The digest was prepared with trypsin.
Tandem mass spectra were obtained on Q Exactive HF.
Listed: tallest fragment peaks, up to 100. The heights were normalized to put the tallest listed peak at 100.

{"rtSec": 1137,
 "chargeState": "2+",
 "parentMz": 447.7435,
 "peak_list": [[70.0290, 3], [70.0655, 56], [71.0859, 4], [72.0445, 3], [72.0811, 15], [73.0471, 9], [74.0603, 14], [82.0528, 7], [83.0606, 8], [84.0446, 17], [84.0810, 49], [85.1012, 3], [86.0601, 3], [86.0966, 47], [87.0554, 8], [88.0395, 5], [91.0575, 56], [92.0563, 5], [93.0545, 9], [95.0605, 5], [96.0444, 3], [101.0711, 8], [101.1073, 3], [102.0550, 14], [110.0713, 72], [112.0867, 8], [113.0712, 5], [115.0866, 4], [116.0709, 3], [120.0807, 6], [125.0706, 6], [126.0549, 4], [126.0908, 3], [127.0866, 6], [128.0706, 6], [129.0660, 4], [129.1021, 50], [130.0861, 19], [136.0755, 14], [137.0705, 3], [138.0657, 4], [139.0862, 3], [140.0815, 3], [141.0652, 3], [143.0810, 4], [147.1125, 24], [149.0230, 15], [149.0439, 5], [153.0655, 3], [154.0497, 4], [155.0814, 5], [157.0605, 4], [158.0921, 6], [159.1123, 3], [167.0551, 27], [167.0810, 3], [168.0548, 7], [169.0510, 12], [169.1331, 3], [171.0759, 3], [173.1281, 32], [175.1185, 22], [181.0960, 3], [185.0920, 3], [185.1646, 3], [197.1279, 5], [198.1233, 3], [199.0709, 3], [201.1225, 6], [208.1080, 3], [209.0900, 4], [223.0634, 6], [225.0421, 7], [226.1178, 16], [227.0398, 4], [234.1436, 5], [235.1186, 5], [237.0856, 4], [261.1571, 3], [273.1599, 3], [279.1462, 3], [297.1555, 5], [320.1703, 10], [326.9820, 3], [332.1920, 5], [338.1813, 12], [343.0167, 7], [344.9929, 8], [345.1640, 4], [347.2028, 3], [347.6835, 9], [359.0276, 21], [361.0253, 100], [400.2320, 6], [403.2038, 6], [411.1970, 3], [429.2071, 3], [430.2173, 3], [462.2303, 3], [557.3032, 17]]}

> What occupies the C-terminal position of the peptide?
It is lysine (K).

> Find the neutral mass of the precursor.
893.472 Da, which is the difference m/z − 1.00728 multiplied by 2.

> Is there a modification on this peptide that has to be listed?
Modifications to report: none.

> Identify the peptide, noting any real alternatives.
- SIHPQANK 0.95

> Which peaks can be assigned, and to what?
imm P (70.0655), imm Q-NH3 (84.0446), imm K-NH3 (84.0810), imm L/I (86.0966), imm N (87.0554), imm Q (101.0711), imm K (101.1073), imm H (110.0713), y1-H2O (129.1021), y1-NH3 (130.0861), y1 (147.1125), a2 (173.1281), b2 (201.1225), y2 (261.1571), int PQA (297.1555), b3-H2O (320.1703), y3 (332.1920), b3 (338.1813), y6^2+ (347.6835), int PQAN (411.1970), y5 (557.3032)

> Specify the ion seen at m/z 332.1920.
The ion y3 gives the peak at m/z 332.1920; it corresponds to the last 3 residues (ANK), charge 1+.